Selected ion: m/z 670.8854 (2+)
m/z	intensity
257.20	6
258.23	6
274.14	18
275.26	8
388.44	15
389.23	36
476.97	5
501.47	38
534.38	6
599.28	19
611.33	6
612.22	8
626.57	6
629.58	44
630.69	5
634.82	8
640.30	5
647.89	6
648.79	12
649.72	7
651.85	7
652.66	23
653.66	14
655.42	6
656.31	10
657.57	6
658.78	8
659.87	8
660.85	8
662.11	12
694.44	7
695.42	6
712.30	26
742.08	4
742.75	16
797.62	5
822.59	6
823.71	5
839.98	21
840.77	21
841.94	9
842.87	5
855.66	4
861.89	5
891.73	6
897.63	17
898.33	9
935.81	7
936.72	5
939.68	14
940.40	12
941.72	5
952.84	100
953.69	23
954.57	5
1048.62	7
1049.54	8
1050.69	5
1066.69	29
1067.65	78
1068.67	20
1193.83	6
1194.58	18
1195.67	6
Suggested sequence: [Carbamidomethyl]-TDDPLLQLLQK
Posterior probability: 65%
Next best: TD[Carbamidomethyl]DPLLQLLQK, probability 5%; something unlisted, probability 30%
Positional isomers that this scan does not fully resolve.
Precursor neutral mass: 1339.756 Da
Fragment matches (first sequence): 388.44: y3, 501.47: y4, 629.58: y5, 742.75: y6, 855.66: y7, 952.84: y8, 476.97: y8^2, 1067.65: y9, 274.14: b2, 389.23: b3, 599.28: b5, 712.30: b6, 840.77: b7, 1066.69: b9, 1194.58: b10, 694.44: b6-H2O, 822.59: b7-H2O, 1048.62: b9-H2O, 662.11: precursor-H2O^2, 630.69: y5 isotope, 841.94: b7 isotope, 1068.67: y9 isotope, 1195.67: b10 isotope

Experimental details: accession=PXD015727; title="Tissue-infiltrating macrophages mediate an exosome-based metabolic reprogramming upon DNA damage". The biological source of the sample is Mus musculus. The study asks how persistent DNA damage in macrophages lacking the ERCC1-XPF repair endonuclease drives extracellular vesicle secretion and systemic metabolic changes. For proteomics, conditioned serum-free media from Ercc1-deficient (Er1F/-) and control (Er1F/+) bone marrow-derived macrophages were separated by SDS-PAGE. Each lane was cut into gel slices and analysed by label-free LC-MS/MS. Sample conditions: run type: fraction series; material: bone marrow-derived macrophage conditioned medium; medium: serum-free medium; time: 24 hours culture; extract: SDS-PAGE gel slices, in-gel trypsin digest. Digestion protease: trypsin. The instrument was LTQ Orbitrap. Fragment tolerance: 0.5 m/z.